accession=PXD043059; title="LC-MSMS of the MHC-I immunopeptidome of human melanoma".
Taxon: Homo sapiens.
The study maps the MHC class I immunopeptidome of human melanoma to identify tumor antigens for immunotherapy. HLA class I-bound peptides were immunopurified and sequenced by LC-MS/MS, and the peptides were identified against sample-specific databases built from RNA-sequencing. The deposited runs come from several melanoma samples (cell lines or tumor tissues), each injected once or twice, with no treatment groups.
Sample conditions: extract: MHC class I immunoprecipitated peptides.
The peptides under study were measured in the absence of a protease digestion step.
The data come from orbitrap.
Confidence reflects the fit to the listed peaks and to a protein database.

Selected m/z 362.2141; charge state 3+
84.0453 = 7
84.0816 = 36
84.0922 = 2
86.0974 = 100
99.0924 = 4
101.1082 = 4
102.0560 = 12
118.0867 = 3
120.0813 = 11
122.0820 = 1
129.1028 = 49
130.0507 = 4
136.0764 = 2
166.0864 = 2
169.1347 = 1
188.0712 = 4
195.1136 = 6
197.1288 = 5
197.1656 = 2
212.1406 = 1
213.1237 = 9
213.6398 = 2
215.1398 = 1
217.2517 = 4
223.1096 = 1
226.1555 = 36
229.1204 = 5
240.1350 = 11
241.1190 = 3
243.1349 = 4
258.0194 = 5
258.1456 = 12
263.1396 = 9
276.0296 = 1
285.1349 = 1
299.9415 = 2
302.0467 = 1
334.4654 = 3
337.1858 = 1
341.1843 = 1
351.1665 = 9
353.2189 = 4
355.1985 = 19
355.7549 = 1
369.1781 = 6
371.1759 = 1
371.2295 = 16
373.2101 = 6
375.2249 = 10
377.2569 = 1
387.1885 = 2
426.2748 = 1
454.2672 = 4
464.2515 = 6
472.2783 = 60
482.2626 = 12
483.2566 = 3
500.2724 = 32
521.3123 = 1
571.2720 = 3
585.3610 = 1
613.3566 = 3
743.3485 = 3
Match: KEIELPKEV
Estimated confidence: high
Mods: none
Formula: C49H85N11O16
Cleavages seen: 6 of 8
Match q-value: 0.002
Protein: G-rich sequence factor 1 (GRSF1, Q12849)
Residues: 376-384
Organism: Homo sapiens
Neutral mass: 1083.620 Da
Residues whose order the peaks leave open: K1-E2, K7-E8
Explained peaks:
* 84.0453 = E-H2O immonium
* 84.0816 = K-NH3 immonium
* 86.0974 = L/I immonium
* 101.1082 = a1
* 102.0560 = E immonium
* 118.0867 = y1
* 215.1398 = int. EI-CO
* 226.1555 = int. PK
* 229.1204 = y2-H2O
* 240.1350 = b2-H2O
* 241.1190 = b2-NH3
* 243.1349 = int. EI
* 258.1456 = b2
* 337.1858 = int. PKE-H2O
* 353.2189 = b3-H2O
* 355.1985 = int. PKE
* 371.2295 = b3
* 375.2249 = y3
* 454.2672 = y4-H2O
* 472.2783 = y4
* 482.2626 = b4-H2O
* 500.2724 = b4
* 585.3610 = y5
* 613.3566 = b5